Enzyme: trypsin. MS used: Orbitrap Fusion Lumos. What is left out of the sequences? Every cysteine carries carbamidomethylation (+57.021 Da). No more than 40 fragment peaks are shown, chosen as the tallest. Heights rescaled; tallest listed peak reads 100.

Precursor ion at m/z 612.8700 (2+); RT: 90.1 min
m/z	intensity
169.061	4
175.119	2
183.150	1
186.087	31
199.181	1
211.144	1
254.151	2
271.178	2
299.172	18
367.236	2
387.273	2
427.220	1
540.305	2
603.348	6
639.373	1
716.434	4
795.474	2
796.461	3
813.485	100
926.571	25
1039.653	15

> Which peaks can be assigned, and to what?
813.485 y7, 186.087 b2, 926.571 y8, 299.172 b3, 1039.653 y9, 603.348 y5, 169.061 b2-NH3, 716.434 y6, 796.461 y7-NH3, 175.119 y1, 540.305 int. PLSEL, 795.474 y7-H2O, 271.178 a3, 387.273 y3, 427.220 int. PLSE, 183.150 int. LP-CO, 639.373 int. PLSELV, 211.144 int. LP

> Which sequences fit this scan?
GQILPLSELVR
Match probability: 0.99

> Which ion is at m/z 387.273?
It is y3 at m/z 387.273: the last 3 residues (LVR), charge 1+.

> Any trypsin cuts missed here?
Missed sites: 0.